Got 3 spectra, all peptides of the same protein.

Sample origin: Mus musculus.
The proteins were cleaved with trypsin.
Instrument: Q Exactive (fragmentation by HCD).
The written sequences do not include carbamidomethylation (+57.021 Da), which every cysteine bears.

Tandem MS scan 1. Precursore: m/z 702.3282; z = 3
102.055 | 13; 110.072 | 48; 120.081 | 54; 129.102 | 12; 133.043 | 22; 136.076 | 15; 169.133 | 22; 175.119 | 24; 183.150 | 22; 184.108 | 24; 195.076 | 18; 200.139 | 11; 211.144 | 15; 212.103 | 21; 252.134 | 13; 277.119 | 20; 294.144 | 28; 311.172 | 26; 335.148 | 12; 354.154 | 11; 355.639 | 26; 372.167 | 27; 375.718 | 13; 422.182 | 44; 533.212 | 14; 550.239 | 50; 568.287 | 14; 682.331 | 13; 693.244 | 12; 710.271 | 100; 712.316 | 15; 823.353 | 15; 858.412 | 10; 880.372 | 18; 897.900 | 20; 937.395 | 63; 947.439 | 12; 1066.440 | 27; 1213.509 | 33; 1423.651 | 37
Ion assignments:
ion	m/z
y1 +R	175.119
y2 +C	335.148
y3 +S	422.182
y4 +Q	550.239
y5 +C	710.271
y5 2+	355.639
y6 +L	823.353
y7 +G	880.372
y8 +G	937.395
y9 +E	1066.440
y10 +F	1213.509
y12 +PL	1423.651
y12 2+	712.316
y15 2+ +SFH	897.900
y16 2+ +V	947.439
b2 +NP	212.103
b3 +V	311.172
b6 +SFH	682.331
y4-NH3	533.212
y5-NH3	693.244
b2-NH3	195.076
b3-NH3	294.144
a2	184.108
internal PL-CO	183.150
internal PL	211.144
internal FE	277.119
internal SFH-H2O	354.154
internal SFH	372.167
internal PVSFH	568.287
immonium E	102.055
immonium H	110.072
immonium F	120.081
immonium C(cam)	133.043
Rank 1: NPVSFHPLFEGGLCQSCR [99%]

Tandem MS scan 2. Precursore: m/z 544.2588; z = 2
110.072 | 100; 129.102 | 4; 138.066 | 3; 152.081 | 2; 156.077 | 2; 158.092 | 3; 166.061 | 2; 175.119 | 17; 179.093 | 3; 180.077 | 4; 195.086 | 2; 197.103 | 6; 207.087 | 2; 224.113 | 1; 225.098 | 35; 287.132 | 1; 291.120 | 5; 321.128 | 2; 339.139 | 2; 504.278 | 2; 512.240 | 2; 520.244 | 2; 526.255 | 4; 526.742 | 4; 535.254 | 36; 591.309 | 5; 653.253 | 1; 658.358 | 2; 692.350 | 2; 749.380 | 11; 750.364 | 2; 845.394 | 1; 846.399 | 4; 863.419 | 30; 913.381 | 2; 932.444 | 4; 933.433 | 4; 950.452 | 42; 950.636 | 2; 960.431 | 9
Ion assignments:
ion	m/z
y1 +R	175.119
y4 +SLE	504.278
y5 +S	591.309
y6 +T	692.350
y7 +G	749.380
y8 +N	863.419
y9 +S	950.452
b2 +HS	225.098
b3 +N	339.139
y1-NH3	158.092
y2-NH3	287.132
y8-NH3	846.399
y9-H2O	932.444
y9-NH3	933.433
b2-H2O	207.087
b3-H2O	321.128
a2	197.103
parent-H2O 2+	535.254
immonium H	110.072
Rank 1: HSNGTSSLER [99%]

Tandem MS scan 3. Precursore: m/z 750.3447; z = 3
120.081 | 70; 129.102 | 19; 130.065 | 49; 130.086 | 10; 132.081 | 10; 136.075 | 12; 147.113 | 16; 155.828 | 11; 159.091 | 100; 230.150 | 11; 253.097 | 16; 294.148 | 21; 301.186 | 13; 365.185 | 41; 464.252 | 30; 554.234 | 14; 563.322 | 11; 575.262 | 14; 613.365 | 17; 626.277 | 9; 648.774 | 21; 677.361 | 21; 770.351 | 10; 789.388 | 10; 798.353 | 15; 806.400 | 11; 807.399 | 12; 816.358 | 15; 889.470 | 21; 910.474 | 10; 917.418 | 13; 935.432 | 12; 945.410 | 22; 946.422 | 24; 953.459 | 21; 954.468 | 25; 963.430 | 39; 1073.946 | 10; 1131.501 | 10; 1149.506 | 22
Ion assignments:
ion	m/z
y1 +K	147.113
y2 +M(ox)	294.148
y3 +A	365.185
y4 +V	464.252
y5 +V	563.322
y6 +N	677.361
y7 +E	806.400
y8 +F	953.459
b7	816.358
b8 +F	963.430
b9 +W	1149.506
b9 2+	575.262
b10 2+ +M(ox)	648.774
y1-H2O	129.102
y1-NH3	130.086
y2-CH4SO	230.150
y3-CH4SO	301.186
y6-CH4SO	613.365
y7-NH3	789.388
y8-CH4SO	889.470
b5-H2O	554.234
b7-H2O	798.353
b8-H2O	945.410
b8-NH3	946.422
b9-H2O	1131.501
a8	935.432
immonium F	120.081
immonium W	159.091
y8 13C	954.468
Rank 1: EGDNRPFFWM(ox)FENVVAM(ox)K [99%]

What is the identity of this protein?
DNA (cytosine-5)-methyltransferase 3B (Dnmt3b, O88509).

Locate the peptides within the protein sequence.
HSNGTSSLER (123-132), NPVSFHPLFEGGLCQSCR (447-464), EGDNRPFFWMFENVVAMK (692-709).

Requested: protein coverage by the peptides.
5% (46 of 859 residues).